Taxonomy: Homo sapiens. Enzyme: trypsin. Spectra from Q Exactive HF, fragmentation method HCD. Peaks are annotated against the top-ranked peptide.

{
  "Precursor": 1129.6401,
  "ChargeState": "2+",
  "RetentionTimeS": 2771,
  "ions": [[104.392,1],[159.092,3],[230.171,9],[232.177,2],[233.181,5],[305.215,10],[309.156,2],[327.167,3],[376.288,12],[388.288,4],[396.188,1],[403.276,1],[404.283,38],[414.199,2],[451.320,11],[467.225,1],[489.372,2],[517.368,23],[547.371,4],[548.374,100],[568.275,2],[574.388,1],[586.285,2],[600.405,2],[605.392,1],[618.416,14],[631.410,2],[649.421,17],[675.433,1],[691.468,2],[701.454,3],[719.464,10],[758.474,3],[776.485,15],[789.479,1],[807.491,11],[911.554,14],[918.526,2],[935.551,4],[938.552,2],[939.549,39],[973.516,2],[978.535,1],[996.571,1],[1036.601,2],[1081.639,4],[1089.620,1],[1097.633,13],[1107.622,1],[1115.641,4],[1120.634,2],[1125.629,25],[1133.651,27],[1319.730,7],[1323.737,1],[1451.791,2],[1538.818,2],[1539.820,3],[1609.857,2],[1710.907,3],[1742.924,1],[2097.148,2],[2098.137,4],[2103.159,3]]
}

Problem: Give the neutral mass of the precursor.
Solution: 2257.266 Da, the result of (m/z minus 1.00728) times 2.

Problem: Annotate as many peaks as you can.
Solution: y1 +K[TMTpro] at 451.320, y2 +P at 548.374, y3 +T at 649.421, y5 +SA at 807.491, y6 +Q at 935.551, y7 +T at 1036.601, y8 +P at 1133.651, y9 +W at 1319.730, y11 +GY at 1539.820, b1 +[TMTpro]-V at 404.283, b2 +L at 517.368, b3 +T at 618.416, b4 +T at 719.464, b5 +G at 776.485, b6 +Y at 939.549, b7 +W at 1125.629, b9 +PT at 1323.737, b10 +Q at 1451.791, b11 +S at 1538.818, b12 +A at 1609.857, b13 +T at 1710.907, y3-H2O at 631.410, y5-H2O at 789.479, y6-NH3 at 918.526, y8-H2O at 1115.641, b3-H2O at 600.405, b4-H2O at 701.454, b5-H2O at 758.474, b7-H2O at 1107.622, a1 at 376.288, a2 at 489.372, a4 at 691.468, a6 at 911.554, a7 at 1097.633, precursor-H2O^2 at 1120.634, internal PTQ-H2O at 309.156, internal PTQ at 327.167, internal PTQS at 414.199, internal PTQSAT at 586.285, imm W at 159.092, tag ion at 305.215

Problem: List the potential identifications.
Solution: [TMTpro]-VLTTGYWPTQSATPK[TMTpro]
Certainty: very high
Other possibilities: none

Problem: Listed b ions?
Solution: b1, b2, b3, b4, b5, b6, b7, b9, b10, b11, b12 and b13.

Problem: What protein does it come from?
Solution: Cullin-3 (CUL3, Q13618), residues 507 to 521.